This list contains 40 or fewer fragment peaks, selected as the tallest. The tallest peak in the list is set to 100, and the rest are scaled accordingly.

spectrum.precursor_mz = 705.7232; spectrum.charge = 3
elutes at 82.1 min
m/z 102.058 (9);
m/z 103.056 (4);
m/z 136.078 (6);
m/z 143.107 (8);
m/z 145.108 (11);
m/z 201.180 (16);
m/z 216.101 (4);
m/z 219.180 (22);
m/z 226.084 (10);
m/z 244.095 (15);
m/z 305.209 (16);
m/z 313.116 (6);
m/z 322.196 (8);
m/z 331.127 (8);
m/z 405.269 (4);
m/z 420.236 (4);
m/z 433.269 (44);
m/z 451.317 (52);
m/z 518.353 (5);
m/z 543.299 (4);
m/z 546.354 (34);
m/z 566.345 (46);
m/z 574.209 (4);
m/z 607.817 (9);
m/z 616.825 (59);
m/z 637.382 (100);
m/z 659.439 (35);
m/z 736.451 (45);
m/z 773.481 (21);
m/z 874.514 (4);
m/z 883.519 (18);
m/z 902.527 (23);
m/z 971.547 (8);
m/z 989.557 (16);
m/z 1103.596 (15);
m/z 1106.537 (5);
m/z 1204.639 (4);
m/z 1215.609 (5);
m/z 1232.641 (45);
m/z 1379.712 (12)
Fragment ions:
y1: 451.32
y2: 566.35
y3: 637.38
y4: 736.45
y5: 883.52
b1: 433.27
b2: 546.35
b3: 659.44
b4: 773.48
b5: 902.53
b6: 989.56
b7: 1103.60
b8: 1232.64
b9: 1379.71
b6-18: 971.55
b8-17: 1215.61
a8: 1204.64
int(NES-18): 313.12
int(NES): 331.13
Likeliest peptide: [+304.2054]-QLLNESNEFVADK[+304.2054]
Match confidence: 99%
Molecular formula: C79[13C]14H151N23[15N]2O30
Monoisotopic mass: 2114.1469 Da
Mass error: +0.4 ppm
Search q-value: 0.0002

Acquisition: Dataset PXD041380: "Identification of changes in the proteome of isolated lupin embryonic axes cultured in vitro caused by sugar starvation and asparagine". The study's record names Lupinus albus and Lupinus mutabilis. Protease: trypsin. These spectra were measured on Q Exactive.